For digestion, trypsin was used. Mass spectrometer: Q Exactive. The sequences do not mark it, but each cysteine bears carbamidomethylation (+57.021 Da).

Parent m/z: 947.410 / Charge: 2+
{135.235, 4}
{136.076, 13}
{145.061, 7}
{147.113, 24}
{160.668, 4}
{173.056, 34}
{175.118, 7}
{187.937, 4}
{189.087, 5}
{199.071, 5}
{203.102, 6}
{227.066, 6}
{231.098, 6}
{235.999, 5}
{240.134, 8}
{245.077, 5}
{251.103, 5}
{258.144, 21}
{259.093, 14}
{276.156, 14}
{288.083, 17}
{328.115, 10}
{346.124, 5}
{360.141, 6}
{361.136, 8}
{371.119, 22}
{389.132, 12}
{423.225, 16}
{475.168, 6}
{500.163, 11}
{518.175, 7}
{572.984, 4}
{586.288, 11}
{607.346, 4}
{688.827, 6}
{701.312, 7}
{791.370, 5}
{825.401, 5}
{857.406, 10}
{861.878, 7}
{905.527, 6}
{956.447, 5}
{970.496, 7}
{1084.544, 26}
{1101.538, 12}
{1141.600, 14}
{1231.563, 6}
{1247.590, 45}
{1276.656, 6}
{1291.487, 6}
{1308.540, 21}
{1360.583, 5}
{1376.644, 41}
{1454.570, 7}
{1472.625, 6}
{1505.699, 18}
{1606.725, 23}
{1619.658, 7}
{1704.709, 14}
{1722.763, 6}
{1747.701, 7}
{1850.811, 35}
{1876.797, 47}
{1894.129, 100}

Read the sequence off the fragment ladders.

Precursor (2+) at m/z 947.410: neutral mass 1892.805 Da.

The y series goes from the C-terminus, and its starting value is water plus a proton (19.018):
y1 147.113: +128.095 = K
y2 276.156: +129.043 = E
y3 423.225: +147.069 = F
y4 586.288: +163.063 = Y
y5 701.312: +115.024 = D
y6 857.406: +156.094 = R
y7 970.496: +113.090 = L/I
y8 1084.544: +114.048 = N
y9 1247.590: +163.046 = Y
y10 1376.644: +129.054 = E
y11 1505.699: +129.055 = E
Last y ion to MH+: 388.11 = a gap, left open

From a start of one proton (1.007), the b ions read from the N-terminal end:
b? 173.056: +172.049 = a gap that may be D + G (this step gives no order)
b? 288.083: +115.027 = D
b? 389.132: +101.049 = T
b? 518.175: +129.043 = E
b? 1308.540: +790.365 = a gap, left open
b? 1747.701: +439.161 = a gap, left open
Gap between the last b ion and the whole peptide (MH+, less water): 128.10 = K

Sequence with mass gaps: <172.049>DTEEYNLRDYFEK. Read L as L or I.

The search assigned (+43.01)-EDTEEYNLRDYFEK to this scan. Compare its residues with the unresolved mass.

Gap 172.049 -> (+43.01)-E (172.048)
Total: 1892.806 Da calculated, 1892.805 Da from the precursor.

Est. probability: 90%
Peak assignments: 147.11 [y1], 276.16 [y2], 423.23 [y3], 586.29 [y4], 701.31 [y5], 857.41 [y6], 970.50 [y7], 1084.54 [y8], 1247.59 [y9], 1376.64 [y10], 688.83 [y10++], 1505.70 [y11], 1606.73 [y12], 173.06 [b1], 288.08 [b2], 389.13 [b3], 518.18 [b4], 1308.54 [b10], 1747.70 [b13], 258.14 [y2-H2O], 371.12 [b3-H2O], 500.16 [b4-H2O], 1291.49 [b10-NH3], 1454.57 [b11-NH3], 145.06 [a1], 361.14 [a3], 203.10 [TE-CO internal], 231.10 [TE internal], 259.09 [EE internal], 328.12 [DTE-H2O internal], 346.12 [DTE internal], 360.14 [TEE internal], 475.17 [DTEE internal], 136.08 [immonium Y]